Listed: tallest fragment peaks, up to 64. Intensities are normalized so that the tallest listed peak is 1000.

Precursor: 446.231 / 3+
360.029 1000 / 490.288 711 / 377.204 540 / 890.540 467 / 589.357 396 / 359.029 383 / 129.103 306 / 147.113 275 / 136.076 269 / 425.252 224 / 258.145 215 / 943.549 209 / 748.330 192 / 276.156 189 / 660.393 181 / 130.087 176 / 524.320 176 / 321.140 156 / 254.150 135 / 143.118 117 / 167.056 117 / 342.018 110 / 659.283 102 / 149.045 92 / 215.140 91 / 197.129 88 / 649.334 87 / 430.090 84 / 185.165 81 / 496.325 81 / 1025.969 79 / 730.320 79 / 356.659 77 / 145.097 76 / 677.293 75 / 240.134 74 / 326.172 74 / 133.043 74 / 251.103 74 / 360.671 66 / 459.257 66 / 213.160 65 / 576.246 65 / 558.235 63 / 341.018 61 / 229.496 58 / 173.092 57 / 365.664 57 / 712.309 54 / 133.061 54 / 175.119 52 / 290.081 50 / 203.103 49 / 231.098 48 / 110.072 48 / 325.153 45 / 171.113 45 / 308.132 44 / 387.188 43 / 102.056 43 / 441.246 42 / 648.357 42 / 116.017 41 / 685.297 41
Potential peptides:
  C[+57.0215]EKGTTAVLTEK	almost certain, 99%
Elemental formula: C55H97N15O21S; Calculated mass: 1335.6704 Da; Intensity explained: 41%; Protein: Proteasome subunit beta type-7 (Psmb7, P70195); Location: 247-258; Measured neutral mass: 1335.671 Da; Order taken from the database: C1-E2, K3-T5
Annotated peaks: 490.288 (y4+) | 377.204 (y3+) | 589.357 (y5+) | 129.103 (y1-H2O+) | 147.113 (y1+) | 258.145 (y2-H2O+) | 748.330 (b7+) | 276.156 (y2+) | 660.393 (y6+) | 130.087 (y1-NH3+) | 659.283 (b6-H2O+) | 730.320 (b7-H2O+) | 677.293 (b6+) | 133.043 (a1+) | 576.246 (b5+) | 558.235 (b5-H2O+) | 365.664 (b7-H2O++) | 290.081 (b2+) | 102.056 (E immonium)

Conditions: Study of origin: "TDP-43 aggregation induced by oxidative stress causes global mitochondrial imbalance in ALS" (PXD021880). Species of origin: Mus musculus. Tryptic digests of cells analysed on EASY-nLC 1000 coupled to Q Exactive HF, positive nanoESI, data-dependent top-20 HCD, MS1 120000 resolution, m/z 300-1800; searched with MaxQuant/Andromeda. Cleavage enzyme: trypsin. Instrument | Q Exactive HF. Multiply charged fragments may be listed at their singly charged m/z, since the data were charge-deconvoluted.